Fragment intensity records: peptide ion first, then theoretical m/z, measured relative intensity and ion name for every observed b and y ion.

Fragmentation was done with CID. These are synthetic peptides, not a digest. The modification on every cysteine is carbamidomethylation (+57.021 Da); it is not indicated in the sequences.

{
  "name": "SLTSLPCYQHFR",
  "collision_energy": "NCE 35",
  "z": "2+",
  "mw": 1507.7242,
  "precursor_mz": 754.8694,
  "msms": [[302.17, 0.01, "b3"], [322.19, 0.02, "y2"], [389.20, 0.01, "b4"], [455.70, 0.01, "y6^2"], [459.25, 0.04, "y3"], [502.29, 0.03, "b5"], [504.23, 0.13, "y7^2"], [560.77, 0.05, "y8^2"], [587.30, 0.03, "y4"], [594.28, 0.01, "b10^2"], [599.34, 0.01, "b6"], [604.29, 0.05, "y9^2"], [654.81, 0.15, "y10^2"], [667.81, 0.01, "b11^2"], [711.35, 0.02, "y11^2"], [750.37, 0.01, "y5"], [759.37, 0.01, "b7"], [910.40, 0.03, "y6"], [922.43, 0.01, "b8"], [1007.45, 1.00, "y7"], [1050.49, 0.01, "b9"], [1120.54, 0.04, "y8"], [1187.55, 0.02, "b10"], [1207.57, 0.04, "y9"], [1308.62, 0.02, "y10"], [1334.62, 0.02, "b11"], [1421.70, 0.01, "y11"]]
}

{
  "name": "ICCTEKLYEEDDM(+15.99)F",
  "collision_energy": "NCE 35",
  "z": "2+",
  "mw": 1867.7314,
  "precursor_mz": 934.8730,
  "msms": [[274.12, 0.02, "b2"], [313.12, 0.11, "y2"], [428.15, 0.10, "y3"], [434.15, 0.03, "b3"], [453.21, 0.01, "b7^2"], [535.20, 0.03, "b4"], [543.18, 0.16, "y4"], [599.27, 0.01, "b9^2"], [603.26, 0.01, "y9^2"], [663.79, 0.03, "b10^2"], [664.24, 0.15, "b5"], [672.22, 0.17, "y5"], [718.30, 0.01, "y11^2"], [721.30, 0.03, "b11^2"], [778.82, 0.29, "b12^2"], [792.34, 0.14, "b6"], [798.32, 0.10, "y12^2"], [801.26, 0.43, "y6"], [852.33, 0.55, "b13^2"], [878.33, 0.10, "y13^2"], [905.42, 0.62, "b7"], [964.32, 0.36, "y7"], [1068.49, 1.00, "b8"], [1077.41, 0.14, "y8"], [1197.53, 0.67, "b9"], [1205.50, 0.15, "y9"], [1326.57, 0.51, "b10"], [1334.55, 0.05, "y10"], [1435.59, 0.06, "y11"], [1441.60, 0.20, "b11"], [1556.62, 0.18, "b12"], [1595.62, 0.12, "y12"], [1703.66, 0.01, "b13"], [1755.65, 0.01, "y13"]]
}

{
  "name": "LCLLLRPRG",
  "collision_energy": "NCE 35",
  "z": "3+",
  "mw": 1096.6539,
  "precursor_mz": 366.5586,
  "msms": [[165.10, 0.01, "y3^2"], [232.14, 0.01, "y2"], [243.15, 0.01, "y4^2"], [274.12, 0.08, "b2"], [299.69, 0.01, "y5^2"], [329.19, 0.02, "y3"], [356.23, 0.07, "y6^2"], [385.24, 0.01, "b6^2"], [387.21, 0.01, "b3"], [412.78, 1.00, "y7^2"], [485.29, 0.01, "y4"], [492.79, 0.92, "y8^2"], [500.29, 0.01, "b4"], [598.38, 0.01, "y5"], [613.37, 0.01, "b5"], [711.46, 0.01, "y6"], [824.55, 0.01, "y7"], [866.53, 0.01, "b7"]]
}

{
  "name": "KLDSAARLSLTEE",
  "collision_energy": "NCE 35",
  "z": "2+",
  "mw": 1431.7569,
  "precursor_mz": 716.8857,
  "msms": [[242.19, 0.03, "b2"], [277.10, 0.06, "y2"], [357.21, 0.06, "b3"], [378.15, 0.01, "y3"], [424.23, 0.04, "y7^2"], [428.26, 0.04, "b8^2"], [444.25, 0.04, "b4"], [491.23, 0.03, "y4"], [495.27, 0.02, "y9^2"], [515.28, 0.03, "b5"], [528.31, 0.07, "b10^2"], [578.27, 0.22, "y5"], [578.84, 0.22, "b11^2"], [586.32, 0.30, "b6"], [596.30, 0.05, "y11^2"], [643.36, 1.00, "b12^2"], [691.35, 0.06, "y6"], [742.42, 0.05, "b7"], [847.45, 0.14, "y7"], [855.50, 0.04, "b8"], [918.49, 0.05, "y8"], [942.54, 0.04, "b9"], [989.53, 0.05, "y9"], [1055.62, 0.03, "b10"], [1076.56, 0.04, "y10"], [1156.67, 0.21, "b11"], [1191.59, 0.07, "y11"], [1285.71, 0.10, "b12"], [1304.67, 0.07, "y12"]]
}

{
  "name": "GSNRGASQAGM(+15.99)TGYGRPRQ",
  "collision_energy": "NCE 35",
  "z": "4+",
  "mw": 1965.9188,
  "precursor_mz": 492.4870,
  "msms": [[145.06, 0.01, "b2"], [147.08, 0.01, "y1"], [152.09, 0.01, "y2^2"], [186.12, 0.01, "y4^3"], [205.12, 0.01, "y5^3"], [208.11, 0.01, "b4^2"], [236.62, 0.01, "b5^2"], [259.10, 0.01, "b3"], [259.48, 0.01, "y6^3"], [272.14, 0.02, "b6^2"], [278.48, 0.01, "y7^3"], [278.67, 0.01, "y4^2"], [303.18, 0.01, "y2"], [312.17, 0.01, "y8^3"], [315.65, 0.05, "b7^2"], [379.68, 0.14, "b8^2"], [380.19, 0.14, "y10^3"], [388.71, 0.03, "y6^2"], [400.23, 0.01, "y3"], [403.86, 0.22, "y11^3"], [415.20, 0.35, "b9^2"], [415.20, 0.35, "b4"], [417.22, 0.08, "y7^2"], [443.71, 0.05, "b10^2"], [446.55, 0.12, "y12^3"], [467.75, 0.13, "y8^2"], [472.23, 0.12, "b5"], [475.56, 0.17, "y13^3"], [517.23, 0.02, "b11^2"], [518.25, 0.01, "y15^3"], [523.24, 0.01, "b16^3"], [541.26, 0.23, "y9^2"], [543.26, 0.18, "b6"], [555.59, 0.01, "b17^3"], [556.33, 0.01, "y4"], [567.75, 0.01, "b12^2"], [569.77, 1.00, "y10^2"], [570.28, 0.75, "y16^3"], [596.26, 0.08, "b13^2"], [605.29, 0.82, "y11^2"], [607.62, 0.01, "b18^3"], [608.30, 0.18, "y17^3"], [613.35, 0.01, "y5"], [630.30, 0.10, "b7"], [637.31, 0.01, "y18^3"], [669.32, 0.17, "y12^2"], [677.79, 0.01, "b14^2"], [706.30, 0.01, "b15^2"], [712.84, 0.06, "y13^2"], [748.36, 0.01, "y14^2"], [758.35, 0.07, "b8"], [776.87, 0.01, "y15^2"], [784.36, 0.01, "b16^2"], [829.39, 0.03, "b9"], [886.41, 0.01, "b10"]]
}

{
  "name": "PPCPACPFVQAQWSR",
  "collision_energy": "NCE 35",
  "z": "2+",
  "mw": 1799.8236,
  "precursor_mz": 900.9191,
  "msms": [[262.15, 0.01, "y2"], [355.14, 0.12, "b3"], [448.23, 0.03, "y3"], [452.20, 0.02, "b4"], [511.26, 0.01, "y8^2"], [523.23, 0.04, "b5"], [559.79, 0.01, "y9^2"], [576.29, 0.04, "y4"], [639.81, 0.04, "y10^2"], [647.33, 0.10, "y5"], [675.32, 0.01, "y11^2"], [683.26, 0.10, "b6"], [723.85, 0.16, "y12^2"], [775.38, 0.16, "y6"], [780.32, 0.01, "b7"], [803.87, 0.20, "y13^2"], [852.39, 0.25, "y14^2"], [874.45, 0.09, "y7"], [927.39, 0.03, "b8"], [1021.52, 0.04, "y8"], [1026.45, 0.07, "b9"], [1118.57, 1.00, "y9"], [1154.51, 0.04, "b10"], [1225.55, 0.03, "b11"], [1278.60, 0.20, "y10"], [1349.64, 0.07, "y11"], [1353.61, 0.04, "b12"], [1446.69, 0.77, "y12"], [1539.69, 0.01, "b13"], [1606.73, 0.08, "y13"], [1626.72, 0.02, "b14"], [1703.78, 0.02, "y14"]]
}

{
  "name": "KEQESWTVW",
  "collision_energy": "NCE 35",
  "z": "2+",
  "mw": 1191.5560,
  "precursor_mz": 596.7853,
  "msms": [[205.10, 0.61, "y1"], [258.13, 0.01, "b4^2"], [258.14, 0.01, "b2"], [301.64, 0.01, "b5^2"], [304.17, 0.17, "y2"], [386.20, 0.04, "b3"], [405.21, 0.12, "y3"], [445.21, 0.03, "b7^2"], [494.74, 0.14, "b8^2"], [515.25, 0.11, "b4"], [602.28, 0.09, "b5"], [678.32, 0.07, "y5"], [788.36, 0.36, "b6"], [807.37, 0.03, "y6"], [889.41, 0.29, "b7"], [935.43, 0.01, "y7"], [988.47, 1.00, "b8"], [1064.47, 0.01, "y8"]]
}

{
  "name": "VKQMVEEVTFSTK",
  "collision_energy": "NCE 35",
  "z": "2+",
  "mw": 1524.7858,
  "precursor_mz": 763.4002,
  "msms": [[228.17, 0.10, "b2"], [248.16, 0.02, "y2"], [335.19, 0.11, "y3"], [356.23, 0.19, "b3"], [358.19, 0.02, "b6^2"], [472.25, 0.01, "b8^2"], [482.26, 0.16, "y4"], [487.27, 0.15, "b4"], [520.27, 0.02, "y9^2"], [583.31, 0.32, "y5"], [586.34, 0.25, "b5"], [596.31, 0.01, "b10^2"], [649.82, 0.10, "y11^2"], [682.38, 0.21, "y6"], [690.35, 0.02, "b12^2"], [713.87, 0.55, "y12^2"], [715.38, 0.21, "b6"], [811.42, 0.34, "y7"], [844.42, 0.10, "b7"], [940.46, 0.90, "y8"], [943.49, 0.19, "b8"], [1039.53, 0.59, "y9"], [1044.54, 0.12, "b9"], [1170.57, 0.69, "y10"], [1191.61, 0.11, "b10"], [1278.64, 0.05, "b11"], [1298.63, 1.00, "y11"], [1379.69, 0.04, "b12"], [1426.72, 0.01, "y12"]]
}

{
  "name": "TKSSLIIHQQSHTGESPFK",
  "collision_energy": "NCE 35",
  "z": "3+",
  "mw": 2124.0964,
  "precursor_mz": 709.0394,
  "msms": [[230.15, 0.16, "b2"], [259.15, 0.04, "b5^2"], [294.18, 0.03, "y2"], [304.16, 0.01, "y5^2"], [317.18, 0.06, "b3"], [372.24, 0.06, "b7^2"], [383.19, 0.03, "y7^2"], [391.23, 0.08, "y3"], [404.21, 0.05, "b4"], [478.27, 0.25, "y4"], [495.24, 0.10, "y9^2"], [517.30, 0.14, "b5"], [559.27, 0.06, "y10^2"], [607.31, 0.13, "y5"], [612.34, 0.11, "b11^2"], [623.30, 0.25, "y11^2"], [630.38, 0.26, "b6"], [664.33, 0.41, "y6"], [680.87, 0.48, "b12^2"], [731.39, 0.16, "b13^2"], [743.47, 0.11, "b7"], [748.37, 0.63, "y13^2"], [765.38, 0.16, "y7"], [804.91, 0.73, "y14^2"], [824.43, 0.38, "b15^2"], [861.45, 0.34, "y15^2"], [867.94, 0.21, "b16^2"], [880.53, 0.34, "b8"], [902.44, 0.18, "y8"], [904.97, 1.00, "y16^2"], [916.47, 0.09, "b17^2"], [989.47, 0.30, "y9"], [990.00, 0.30, "b18^2"], [1008.58, 0.04, "b9"], [1012.53, 0.05, "y18^2"], [1117.53, 0.08, "y10"], [1136.64, 0.03, "b10"], [1223.67, 0.02, "b11"], [1245.59, 0.07, "y11"], [1360.73, 0.01, "b12"], [1382.64, 0.02, "y12"], [1495.73, 0.01, "y13"]]
}

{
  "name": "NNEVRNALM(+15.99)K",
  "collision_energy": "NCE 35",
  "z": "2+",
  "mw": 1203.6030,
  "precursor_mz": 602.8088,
  "msms": [[229.09, 0.12, "b2"], [294.15, 0.26, "y2"], [307.16, 0.01, "b5^2"], [358.14, 0.19, "b3"], [364.18, 0.01, "b6^2"], [399.70, 0.04, "b7^2"], [407.23, 0.12, "y3"], [424.24, 0.11, "y7^2"], [456.24, 0.10, "b8^2"], [457.20, 0.05, "b4"], [478.27, 0.05, "y4"], [488.77, 0.12, "y8^2"], [529.76, 0.20, "b9^2"], [545.79, 0.20, "y9^2"], [592.31, 0.08, "y5"], [613.31, 0.09, "b5"], [727.35, 0.07, "b6"], [748.41, 0.18, "y6"], [798.39, 0.27, "b7"], [847.48, 0.26, "y7"], [911.47, 1.00, "b8"], [976.52, 0.11, "y8"], [1058.50, 0.43, "b9"], [1090.57, 0.01, "y9"]]
}

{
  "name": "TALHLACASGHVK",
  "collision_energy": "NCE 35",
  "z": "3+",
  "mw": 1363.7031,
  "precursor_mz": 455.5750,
  "msms": [[147.11, 0.01, "y1"], [173.09, 0.08, "b2"], [192.12, 0.01, "y3^2"], [212.12, 0.01, "b4^2"], [220.63, 0.01, "y4^2"], [246.18, 0.03, "y2"], [264.15, 0.04, "y5^2"], [286.18, 0.01, "b3"], [299.67, 0.03, "y6^2"], [304.18, 0.03, "b6^2"], [379.68, 0.10, "y7^2"], [383.24, 0.02, "y3"], [384.20, 0.09, "b7^2"], [415.20, 0.03, "y8^2"], [419.72, 0.05, "b8^2"], [423.24, 0.03, "b4"], [440.26, 0.14, "y4"], [463.23, 0.01, "b9^2"], [471.74, 0.04, "y9^2"], [491.74, 0.01, "b10^2"], [527.29, 0.25, "y5"], [536.32, 0.02, "b5"], [540.27, 0.14, "y10^2"], [560.27, 0.06, "b11^2"], [596.82, 1.00, "y11^2"], [598.33, 0.22, "y6"], [607.36, 0.07, "b6"], [609.81, 0.08, "b12^2"], [632.33, 0.14, "y12^2"], [758.36, 0.06, "y7"], [767.39, 0.04, "b7"], [829.40, 0.03, "y8"], [838.42, 0.02, "b8"], [925.46, 0.01, "b9"], [942.48, 0.03, "y9"], [982.48, 0.01, "b10"], [1119.54, 0.01, "b11"]]
}